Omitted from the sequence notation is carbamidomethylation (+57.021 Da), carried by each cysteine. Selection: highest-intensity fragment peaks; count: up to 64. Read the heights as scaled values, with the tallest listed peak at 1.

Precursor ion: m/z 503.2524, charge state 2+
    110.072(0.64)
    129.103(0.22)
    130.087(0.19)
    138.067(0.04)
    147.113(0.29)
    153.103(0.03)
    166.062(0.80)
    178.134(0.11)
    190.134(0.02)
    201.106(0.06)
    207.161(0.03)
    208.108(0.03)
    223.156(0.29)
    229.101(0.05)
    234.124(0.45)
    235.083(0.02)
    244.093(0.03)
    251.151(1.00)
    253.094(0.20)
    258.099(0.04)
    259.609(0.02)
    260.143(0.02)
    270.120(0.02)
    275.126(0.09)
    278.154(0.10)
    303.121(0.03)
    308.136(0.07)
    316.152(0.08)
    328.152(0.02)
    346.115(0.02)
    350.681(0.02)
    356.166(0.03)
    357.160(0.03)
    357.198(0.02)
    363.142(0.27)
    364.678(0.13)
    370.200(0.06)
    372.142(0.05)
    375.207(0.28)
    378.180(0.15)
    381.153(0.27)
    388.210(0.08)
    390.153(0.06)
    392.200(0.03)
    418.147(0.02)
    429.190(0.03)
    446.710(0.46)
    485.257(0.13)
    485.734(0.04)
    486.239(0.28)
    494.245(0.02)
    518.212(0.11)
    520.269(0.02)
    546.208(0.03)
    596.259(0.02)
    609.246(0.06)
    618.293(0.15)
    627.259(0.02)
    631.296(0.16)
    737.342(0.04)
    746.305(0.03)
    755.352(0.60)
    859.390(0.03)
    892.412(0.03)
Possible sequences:
1. IHHDQPMK	very strong
PTMs: none | Calculated monoisotopic mass: 1004.4862 Da | Precursor mass error: +4.0 ppm | From protein: UDP-glucuronosyltransferase 2B15 (UGT2B15, P54855) | Position in protein: 449-456 | Precursor neutral mass: 1004.490 Da
Labelled peaks: {"147.113": "y1 +K", "278.154": "y2 +M", "375.207": "y3 +P", "618.293": "y5 +DQ", "755.352": "y6 +H", "378.180": "y6^2", "892.412": "y7 +H", "446.710": "y7^2", "251.151": "b2 +IH", "388.210": "b3 +H", "631.296": "b5 +DQ", "316.152": "b5^2", "364.678": "b6^2 +P", "859.390": "b7 +M", "129.103": "y1-H2O", "130.087": "y1-NH3", "260.143": "y2-H2O", "357.198": "y3-H2O", "485.257": "y4-H2O", "486.239": "y4-NH3", "737.342": "y6-H2O", "370.200": "b3-H2O", "356.166": "b6-NH3^2", "223.156": "a2", "494.245": "precursor-H2O^2", "201.106": "int(PM-CO)", "229.101": "int(PM)", "244.093": "int(DQ)", "253.094": "int(HD)", "275.126": "int(HH)", "357.160": "int(QPM)", "381.153": "int(HDQ)", "390.153": "int(HHD)", "518.212": "int(HHDQ)", "110.072": "imm H"}

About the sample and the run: The sample material stems from Homo sapiens. Sample conditions: method: Q Exactive, LC-MS/MS. The protease here was trypsin. Fragmentation was carried out by HCD.